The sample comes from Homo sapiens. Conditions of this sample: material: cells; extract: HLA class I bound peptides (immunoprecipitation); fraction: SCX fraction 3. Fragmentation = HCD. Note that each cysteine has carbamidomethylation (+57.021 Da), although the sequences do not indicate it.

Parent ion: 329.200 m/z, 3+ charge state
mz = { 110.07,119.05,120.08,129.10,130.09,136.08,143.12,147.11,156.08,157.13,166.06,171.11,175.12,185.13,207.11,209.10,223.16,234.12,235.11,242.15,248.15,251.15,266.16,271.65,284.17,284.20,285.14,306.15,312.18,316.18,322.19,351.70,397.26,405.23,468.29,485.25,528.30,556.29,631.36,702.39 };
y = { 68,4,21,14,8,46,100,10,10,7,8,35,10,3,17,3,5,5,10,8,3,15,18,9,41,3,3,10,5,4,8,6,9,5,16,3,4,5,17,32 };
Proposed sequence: LGIAYAIHK - 99%
Calculated mass: 984.5757 Da; Explained intensity: 84%; From protein: Sp110 nuclear body protein (SP110, Q9HB58); Organism: Homo sapiens; Neutral mass: 984.578 Da; Residues the ladder does not order: L1-G2
Matched peaks:
147.11,y1+
284.17,y2+
397.26,y3+
468.29,y4+
631.36,y5+
316.18,y5++
702.39,y6+
351.70,y6++
171.11,b2+
284.20,b3+
129.10,y1-H2O+
130.09,y1-NH3+
266.16,y2-H2O+
143.12,a2+
157.13,int IA-CO
185.13,int IA
207.11,int AY-CO
223.16,int IH-CO
235.11,int AY
242.15,int GIA
251.15,int IH
306.15,int AYA
322.19,int AIH
485.25,int YAIH
110.07,immonium H
136.08,immonium Y